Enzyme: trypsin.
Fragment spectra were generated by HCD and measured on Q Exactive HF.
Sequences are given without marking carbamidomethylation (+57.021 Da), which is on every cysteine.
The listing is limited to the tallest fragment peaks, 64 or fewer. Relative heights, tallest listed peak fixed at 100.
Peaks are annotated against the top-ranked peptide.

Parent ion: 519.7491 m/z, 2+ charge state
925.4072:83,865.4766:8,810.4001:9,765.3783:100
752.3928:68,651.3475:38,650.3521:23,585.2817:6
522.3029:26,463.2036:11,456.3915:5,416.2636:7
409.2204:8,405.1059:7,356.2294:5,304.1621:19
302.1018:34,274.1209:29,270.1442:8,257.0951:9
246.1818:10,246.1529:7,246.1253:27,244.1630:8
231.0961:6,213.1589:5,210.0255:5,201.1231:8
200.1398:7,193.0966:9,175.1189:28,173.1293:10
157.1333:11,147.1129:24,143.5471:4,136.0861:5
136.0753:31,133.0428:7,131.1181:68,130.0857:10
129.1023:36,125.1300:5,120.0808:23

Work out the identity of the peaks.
{"y1 +K": 147.1129, "y2 +V": 246.1818, "y5 +EFQ": 650.3521, "y6 +D": 765.3783, "y7 +C": 925.4072, "y7²⁺": 463.2036, "b2 +LC": 274.1209, "y1-H2O": 129.1023, "y1-NH3": 130.0857, "y3-H2O": 356.2294, "a2": 246.1253, "internal CDE": 405.1059, "F immonium": 120.0808, "C(cam) immonium": 133.0428}

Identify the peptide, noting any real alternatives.
1) LCDEFQVK: confident, 99%
Probably mixed in: SSITEIYAR, charge 2, m/z 520.27; its peaks: y1 175.1189, y3 409.2204, y4 522.3029, y5 651.3475, y6 752.3928, y7 865.4766